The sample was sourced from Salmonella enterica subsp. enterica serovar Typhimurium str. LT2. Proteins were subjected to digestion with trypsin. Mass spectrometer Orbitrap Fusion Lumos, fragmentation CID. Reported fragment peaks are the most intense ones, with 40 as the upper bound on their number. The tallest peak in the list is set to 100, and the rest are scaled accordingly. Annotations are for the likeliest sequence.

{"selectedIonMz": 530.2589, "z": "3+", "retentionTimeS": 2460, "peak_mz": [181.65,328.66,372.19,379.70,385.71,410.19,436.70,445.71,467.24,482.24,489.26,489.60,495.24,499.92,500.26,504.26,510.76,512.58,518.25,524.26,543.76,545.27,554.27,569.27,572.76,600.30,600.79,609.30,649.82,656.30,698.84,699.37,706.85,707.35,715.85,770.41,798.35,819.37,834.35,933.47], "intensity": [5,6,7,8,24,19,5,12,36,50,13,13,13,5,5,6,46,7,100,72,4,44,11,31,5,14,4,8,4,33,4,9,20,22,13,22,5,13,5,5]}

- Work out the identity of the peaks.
  482.24,y5
569.27,y6 +S
656.30,y7 +S
328.66,y7²⁺
819.37,y8 +Y
410.19,y8²⁺
445.71,y9²⁺ +A
495.24,y10²⁺ +V
609.30,y12²⁺ +EV
715.85,y14²⁺ +NV
372.19,b4
600.30,b6 +EV
699.37,b7 +V
770.41,b8 +A
933.47,b9 +Y
706.85,b14²⁺
436.70,y9-H2O²⁺
649.82,y13-H2O²⁺
524.26,prec-H2O³⁺
707.35,b14²⁺ 13C

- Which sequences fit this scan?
  SANVEVVAYSSPAHGT (confidence 0.99)

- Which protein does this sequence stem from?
  Bacterial microcompartment shell protein PduB (pduB, P37449, Salmonella typhimurium), residues 208 to 223 (shared; other genes: 6).

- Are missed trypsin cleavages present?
  No missed sites.

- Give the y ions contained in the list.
  y5, y6, y7, y8, y9, y10, y12 and y14.

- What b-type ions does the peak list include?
  b4, b6, b7, b8, b9 and b14.